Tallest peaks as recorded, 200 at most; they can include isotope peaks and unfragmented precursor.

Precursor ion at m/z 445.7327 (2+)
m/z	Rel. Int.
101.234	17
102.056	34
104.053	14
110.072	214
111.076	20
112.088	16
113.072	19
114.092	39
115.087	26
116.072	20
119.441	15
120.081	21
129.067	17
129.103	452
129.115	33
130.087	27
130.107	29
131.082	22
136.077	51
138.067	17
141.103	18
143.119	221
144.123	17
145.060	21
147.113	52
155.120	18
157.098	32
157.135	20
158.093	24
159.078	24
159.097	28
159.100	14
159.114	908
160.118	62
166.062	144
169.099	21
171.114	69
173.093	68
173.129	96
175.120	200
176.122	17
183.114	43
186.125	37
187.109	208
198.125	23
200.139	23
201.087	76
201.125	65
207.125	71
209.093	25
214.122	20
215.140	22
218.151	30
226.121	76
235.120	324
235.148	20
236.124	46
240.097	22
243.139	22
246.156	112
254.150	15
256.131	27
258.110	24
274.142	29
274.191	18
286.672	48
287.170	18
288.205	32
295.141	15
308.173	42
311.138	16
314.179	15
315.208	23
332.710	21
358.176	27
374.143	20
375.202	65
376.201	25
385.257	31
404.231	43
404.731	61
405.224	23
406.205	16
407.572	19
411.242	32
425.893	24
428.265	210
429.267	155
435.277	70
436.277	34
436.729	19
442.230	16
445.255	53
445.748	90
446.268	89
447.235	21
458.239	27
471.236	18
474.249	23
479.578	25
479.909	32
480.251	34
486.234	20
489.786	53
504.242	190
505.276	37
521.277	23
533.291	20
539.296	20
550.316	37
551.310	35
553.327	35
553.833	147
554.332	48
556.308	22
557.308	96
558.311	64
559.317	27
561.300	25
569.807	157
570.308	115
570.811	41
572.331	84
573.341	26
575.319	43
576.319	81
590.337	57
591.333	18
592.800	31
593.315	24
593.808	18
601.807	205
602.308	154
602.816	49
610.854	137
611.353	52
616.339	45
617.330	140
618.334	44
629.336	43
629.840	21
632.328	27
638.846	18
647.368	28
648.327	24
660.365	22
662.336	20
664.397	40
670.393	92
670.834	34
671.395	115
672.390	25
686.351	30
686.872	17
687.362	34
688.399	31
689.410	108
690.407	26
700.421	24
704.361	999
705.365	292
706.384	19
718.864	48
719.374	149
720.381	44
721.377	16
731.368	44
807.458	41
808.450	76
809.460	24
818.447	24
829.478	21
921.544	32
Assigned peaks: 175.12 y1 +R | 246.16 y2 +A | 375.20 y3 +E | 504.24 y4 +E | 617.33 y5 +L | 704.36 y6 +S | 187.11 b2 +SV | 274.14 b3 +S | 158.09 y1-NH3 | 358.18 y3-NH3 | 486.23 y4-H2O | 686.35 y6-H2O | 169.10 b2-H2O | 256.13 b3-H2O | 159.11 a2 | 436.73 prec-H2O++ | 102.06 imm. E | 112.09 imm. R-NH3 | 129.12 imm. R | 160.12 a2 M+1 | 176.12 y1 M+1 | 376.20 y3 M+1 | 618.33 y5 M+1 | 705.37 y6 M+1
Best candidate: SVSLEEAR (prob. 0.90)
Modifications: none; Theoretical neutral mass: 889.4505 Da; Precursor error: +0.4 ppm; Backbone bonds with an ion: 6 of 7; Observed mass: 889.451 Da; Order not fixed by the main ion series: S1-V2
Likely interfering peptide: INKGLHIEPGVR [z=3] - 274.19 y2 | 428.27 y4 | 557.31 y5 | 670.39 y6 | 807.46 y7

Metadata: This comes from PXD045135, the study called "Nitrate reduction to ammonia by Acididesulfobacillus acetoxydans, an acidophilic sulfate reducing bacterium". Biological source: Acididesulfobacillus acetoxydans. Enzymatic digestion was performed using trypsin. Fragmentation: HCD; instrument: Orbitrap Exploris 480.